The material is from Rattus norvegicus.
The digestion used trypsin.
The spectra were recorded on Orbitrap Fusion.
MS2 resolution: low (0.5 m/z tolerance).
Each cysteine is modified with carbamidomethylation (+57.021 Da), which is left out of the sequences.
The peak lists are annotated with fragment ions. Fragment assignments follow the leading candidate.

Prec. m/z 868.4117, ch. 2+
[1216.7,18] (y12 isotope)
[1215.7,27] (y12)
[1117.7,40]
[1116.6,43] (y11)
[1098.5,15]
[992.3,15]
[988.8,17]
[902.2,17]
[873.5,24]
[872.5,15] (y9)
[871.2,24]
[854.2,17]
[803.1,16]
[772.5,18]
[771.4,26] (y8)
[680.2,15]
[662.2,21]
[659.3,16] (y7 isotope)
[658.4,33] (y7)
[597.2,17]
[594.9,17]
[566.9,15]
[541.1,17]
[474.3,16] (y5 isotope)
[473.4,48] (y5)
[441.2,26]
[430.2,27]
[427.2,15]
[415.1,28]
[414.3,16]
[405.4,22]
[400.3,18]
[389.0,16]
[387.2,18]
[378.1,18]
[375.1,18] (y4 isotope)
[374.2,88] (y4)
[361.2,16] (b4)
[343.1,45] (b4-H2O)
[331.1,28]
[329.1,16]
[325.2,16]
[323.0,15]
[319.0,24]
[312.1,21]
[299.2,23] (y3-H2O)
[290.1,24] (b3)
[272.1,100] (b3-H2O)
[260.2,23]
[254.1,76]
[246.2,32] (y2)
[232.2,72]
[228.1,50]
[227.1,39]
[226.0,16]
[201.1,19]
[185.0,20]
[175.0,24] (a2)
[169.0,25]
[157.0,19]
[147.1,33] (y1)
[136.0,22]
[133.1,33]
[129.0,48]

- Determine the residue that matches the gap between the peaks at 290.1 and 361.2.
  The residue matching the gap of 71.1 is alanine (A), residue mass 71.0.

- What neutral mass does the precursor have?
  1734.809 Da [(m/z − 1.00728) × 2].

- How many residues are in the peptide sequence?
  17 residues in total.

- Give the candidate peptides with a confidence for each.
  DSSACVEDTLGQVGAVK
Est. probability: 99%

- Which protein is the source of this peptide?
  Histone deacetylase (Hdac9, A0ABK0L7Q1), residues 552 to 568; number of other genes with the same peptide: 1.

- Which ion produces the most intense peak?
  Ion b3-H2O is the peak at m/z 272.1: the first 3 residues (DSS), charge 1+ after loss of water.